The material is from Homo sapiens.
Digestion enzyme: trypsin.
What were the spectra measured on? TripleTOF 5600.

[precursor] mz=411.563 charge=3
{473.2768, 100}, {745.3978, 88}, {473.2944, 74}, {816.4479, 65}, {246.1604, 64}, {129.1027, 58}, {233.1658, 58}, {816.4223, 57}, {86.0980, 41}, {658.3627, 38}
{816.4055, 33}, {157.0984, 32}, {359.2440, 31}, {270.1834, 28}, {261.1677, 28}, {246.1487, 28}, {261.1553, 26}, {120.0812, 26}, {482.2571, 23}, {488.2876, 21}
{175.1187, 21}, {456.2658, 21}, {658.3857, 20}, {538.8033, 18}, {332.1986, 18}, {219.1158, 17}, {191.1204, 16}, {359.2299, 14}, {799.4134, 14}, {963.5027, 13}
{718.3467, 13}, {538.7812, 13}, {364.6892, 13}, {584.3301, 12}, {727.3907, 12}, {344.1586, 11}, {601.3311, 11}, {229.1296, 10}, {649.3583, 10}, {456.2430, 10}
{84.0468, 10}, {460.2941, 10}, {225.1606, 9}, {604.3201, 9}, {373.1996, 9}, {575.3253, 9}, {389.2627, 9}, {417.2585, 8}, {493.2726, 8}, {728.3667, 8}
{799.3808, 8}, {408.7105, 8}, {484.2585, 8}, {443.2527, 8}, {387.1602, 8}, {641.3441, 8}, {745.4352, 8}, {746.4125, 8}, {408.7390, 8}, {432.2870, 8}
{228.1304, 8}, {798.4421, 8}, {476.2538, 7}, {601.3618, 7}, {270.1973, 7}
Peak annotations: [(86.0980, "Imm-L/I"), (120.0812, "Imm-F"), (129.1027, "a2"), (157.0984, "b2"), (175.1187, "y1"), (229.1296, "y2-NH3"), (246.1604, "y2"), (270.1834, "b3"), (332.1986, "int(LFA)"), (344.1586, "int(ASGQ)"), (359.2440, "y3"), (364.6892, "y7-NH3^2"), (373.1996, "y7^2"), (387.1602, "int(SGQN)"), (460.2941, "a5"), (473.2768, "y4"), (482.2571, "y9^2"), (488.2876, "b5"), (538.8033, "y10^2"), (575.3253, "b6"), (601.3311, "y5"), (641.3441, "y6-NH3"), (658.3627, "y6"), (727.3907, "y7-H2O"), (728.3667, "y7-NH3"), (745.3978, "y7"), (799.4134, "y8-NH3"), (816.4223, "y8"), (963.5027, "y9")]
Rank 1: GVLFASGQNLAR
ID confidence: 99%
Formula: C54H89N17O16
Monoisotopic mass: 1231.6673 Da
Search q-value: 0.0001
Protein match: Cytosol aminopeptidase (LAP3, P28838)
Neutral mass: 1231.667 Da
Residues whose order the peaks leave open: G1-V2